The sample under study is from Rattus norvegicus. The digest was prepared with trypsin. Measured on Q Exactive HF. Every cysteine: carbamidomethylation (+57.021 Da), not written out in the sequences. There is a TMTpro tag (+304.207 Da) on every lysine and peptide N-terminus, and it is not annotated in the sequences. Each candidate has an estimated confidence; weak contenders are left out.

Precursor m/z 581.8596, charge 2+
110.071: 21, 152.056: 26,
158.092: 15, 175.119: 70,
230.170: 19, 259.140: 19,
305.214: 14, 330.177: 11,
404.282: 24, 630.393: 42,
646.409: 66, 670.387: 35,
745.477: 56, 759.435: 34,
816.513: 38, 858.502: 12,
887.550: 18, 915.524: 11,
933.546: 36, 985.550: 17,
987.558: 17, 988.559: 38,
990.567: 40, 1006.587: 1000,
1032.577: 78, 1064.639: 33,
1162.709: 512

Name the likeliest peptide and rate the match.
VELVAATR (almost certain, 99%)

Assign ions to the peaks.
158.092: y1-NH3; 175.119: y1; 259.140: y2-NH3; 305.214: tag ion; 330.177: y3-NH3; 404.282: b1; 630.393: y6; 646.409: b3; 745.477: b4; 759.435: y7; 816.513: b5; 887.550: b6; 1162.709: precursor